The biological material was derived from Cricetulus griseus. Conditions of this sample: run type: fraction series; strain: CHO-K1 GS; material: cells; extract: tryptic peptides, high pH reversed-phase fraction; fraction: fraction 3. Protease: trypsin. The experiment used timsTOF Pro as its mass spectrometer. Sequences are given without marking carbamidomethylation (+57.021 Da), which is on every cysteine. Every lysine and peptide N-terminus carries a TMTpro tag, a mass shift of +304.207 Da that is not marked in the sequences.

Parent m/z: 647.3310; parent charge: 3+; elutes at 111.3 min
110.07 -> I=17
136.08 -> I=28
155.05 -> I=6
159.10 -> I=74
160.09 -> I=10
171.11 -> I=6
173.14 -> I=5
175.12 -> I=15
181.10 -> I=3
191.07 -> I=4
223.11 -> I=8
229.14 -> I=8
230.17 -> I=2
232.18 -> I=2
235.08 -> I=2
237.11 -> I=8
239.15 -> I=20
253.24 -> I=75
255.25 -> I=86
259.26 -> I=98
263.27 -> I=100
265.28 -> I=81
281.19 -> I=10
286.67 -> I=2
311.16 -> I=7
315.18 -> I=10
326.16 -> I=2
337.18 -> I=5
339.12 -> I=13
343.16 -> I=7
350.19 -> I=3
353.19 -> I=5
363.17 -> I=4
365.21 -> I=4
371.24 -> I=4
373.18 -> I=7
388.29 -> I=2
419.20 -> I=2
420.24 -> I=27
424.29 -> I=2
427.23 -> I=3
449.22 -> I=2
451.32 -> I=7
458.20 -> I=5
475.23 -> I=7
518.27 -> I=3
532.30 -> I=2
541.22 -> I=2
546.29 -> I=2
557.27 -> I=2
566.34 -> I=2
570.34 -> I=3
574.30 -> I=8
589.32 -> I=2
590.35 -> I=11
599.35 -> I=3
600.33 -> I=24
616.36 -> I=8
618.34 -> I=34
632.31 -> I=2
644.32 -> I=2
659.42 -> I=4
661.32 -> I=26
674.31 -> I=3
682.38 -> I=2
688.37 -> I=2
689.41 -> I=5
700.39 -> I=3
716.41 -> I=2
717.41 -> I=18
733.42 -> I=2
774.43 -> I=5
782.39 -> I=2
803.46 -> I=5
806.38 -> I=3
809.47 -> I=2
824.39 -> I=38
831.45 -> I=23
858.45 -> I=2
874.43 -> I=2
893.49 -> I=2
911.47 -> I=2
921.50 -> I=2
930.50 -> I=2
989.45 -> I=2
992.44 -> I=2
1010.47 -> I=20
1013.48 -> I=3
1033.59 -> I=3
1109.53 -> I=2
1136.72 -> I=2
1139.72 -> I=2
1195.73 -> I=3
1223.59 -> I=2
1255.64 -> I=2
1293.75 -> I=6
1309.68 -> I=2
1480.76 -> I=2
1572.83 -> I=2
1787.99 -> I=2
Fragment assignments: {"824.39": "y7+", "618.34": "b3+", "136.08": "imm(Y)", "420.24": "b1+", "661.32": "y6+", "600.33": "b3-H2O+", "831.45": "b5+", "1010.47": "y8+", "717.41": "b4+", "175.12": "y1+", "590.35": "a3+", "574.30": "y5+", "475.23": "y4+", "803.46": "a5+", "458.20": "y4-NH3+", "806.38": "y7-H2O+", "930.50": "b6+", "449.22": "VWY internal", "557.27": "y5-NH3+", "1109.53": "y9+", "1223.59": "y10+", "992.44": "y8-H2O+"}
Proposed peptides:
* DPTVNVWYSVNGER (99%)
Modifications: only the fixed ones
Molecular formula: C80[13C]7H131N21[15N]2O27
Explained intensity: 27%
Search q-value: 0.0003
Protein: Eukaryotic translation initiation factor 3 subunit I (Eif3i, A0A8C2MPX7)